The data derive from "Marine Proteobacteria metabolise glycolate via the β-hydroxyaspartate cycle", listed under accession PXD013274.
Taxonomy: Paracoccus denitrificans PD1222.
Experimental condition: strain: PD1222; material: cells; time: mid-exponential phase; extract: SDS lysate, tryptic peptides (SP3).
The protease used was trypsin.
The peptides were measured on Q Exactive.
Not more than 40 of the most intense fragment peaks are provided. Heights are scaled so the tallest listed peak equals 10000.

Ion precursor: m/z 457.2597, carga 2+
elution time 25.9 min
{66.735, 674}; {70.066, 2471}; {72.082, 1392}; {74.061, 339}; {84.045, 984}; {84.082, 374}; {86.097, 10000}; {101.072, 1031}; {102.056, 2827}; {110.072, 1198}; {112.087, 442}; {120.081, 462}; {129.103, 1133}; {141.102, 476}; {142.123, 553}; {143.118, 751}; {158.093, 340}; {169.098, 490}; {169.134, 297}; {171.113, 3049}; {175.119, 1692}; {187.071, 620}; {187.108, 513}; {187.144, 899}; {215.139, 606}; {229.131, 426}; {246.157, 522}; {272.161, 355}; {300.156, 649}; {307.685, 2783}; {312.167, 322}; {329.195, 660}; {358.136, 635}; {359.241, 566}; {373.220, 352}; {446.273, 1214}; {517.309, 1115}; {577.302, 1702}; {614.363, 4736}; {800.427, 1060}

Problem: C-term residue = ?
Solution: Residue: arginine (R).

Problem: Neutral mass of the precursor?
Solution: 912.505 Da, found by subtracting 1.00728 from the m/z and multiplying the difference by 2.

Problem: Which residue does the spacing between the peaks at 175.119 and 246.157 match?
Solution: Gap 71.038: alanine (A), residue mass 71.037.

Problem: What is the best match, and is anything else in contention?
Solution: LGEPASIAR
ID confidence: very high, 99%

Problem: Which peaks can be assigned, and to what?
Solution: 86.097 (imm. L/I) | 614.363 (y6) | 171.113 (b2) | 102.056 (imm. E) | 307.685 (y6++) | 70.066 (imm. P) | 175.119 (y1) | 446.273 (y4) | 517.309 (y5) | 800.427 (y8) | 84.045 (imm. E-H2O) | 143.118 (a2) | 300.156 (b3) | 187.071 (int(GE)) | 359.241 (y3) | 246.157 (y2) | 169.098 (int(PA)) | 141.102 (int(PA-CO)) | 112.087 (imm. R-NH3) | 229.131 (y2-NH3) | 272.161 (a3) | 158.093 (y1-NH3)

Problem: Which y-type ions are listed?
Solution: y1, y2, y3, y4, y5, y6 and y8.